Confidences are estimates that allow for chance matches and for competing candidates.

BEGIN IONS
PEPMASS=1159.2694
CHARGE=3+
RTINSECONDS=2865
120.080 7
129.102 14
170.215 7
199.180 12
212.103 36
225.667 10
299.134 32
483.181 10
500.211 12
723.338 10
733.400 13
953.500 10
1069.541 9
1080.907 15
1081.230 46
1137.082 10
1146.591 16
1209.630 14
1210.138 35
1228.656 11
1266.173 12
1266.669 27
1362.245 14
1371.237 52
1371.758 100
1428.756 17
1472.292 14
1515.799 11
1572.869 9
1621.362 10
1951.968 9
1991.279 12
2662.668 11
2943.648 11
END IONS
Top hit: FSPNSSN[Deamidated]PIIVSC[Carbamidomethyl]GWDKLVKVWNLANC[Carbamidomethyl]KLK
Posterior probability: 90%
Runners-up: none
Explained intensity: 54%; Cleavages seen: 9 of 29; Source protein: Small ribosomal subunit protein RACK1 (RACK1, P63244); Protein positions: 156-185; Precursor neutral mass: 3474.786 Da
Identified fragments: y6 = 733.40, y9 = 1146.59, y20^2+ = 1209.63, y21^2+ = 1266.17, y23^2+ = 1371.24, y24^2+ = 1428.76, y25^2+ = 1472.29, y26^2+ = 1515.80, y28^2+ = 1621.36, y28^3+ = 1081.23, y1-H2O = 129.10, y10-NH3 = 1228.66, y23-H2O^2+ = 1362.25, int SPN = 299.13, imm(F) = 120.08, y20^2+ isotope = 1210.14, y21^2+ isotope = 1266.67

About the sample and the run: The biological source of the sample is Homo sapiens. Sample details: material: primary proximal tubular epithelial cells; method: SILAC spike-in (heavy reference), Q Exactive. Fragmentation mode: HCD.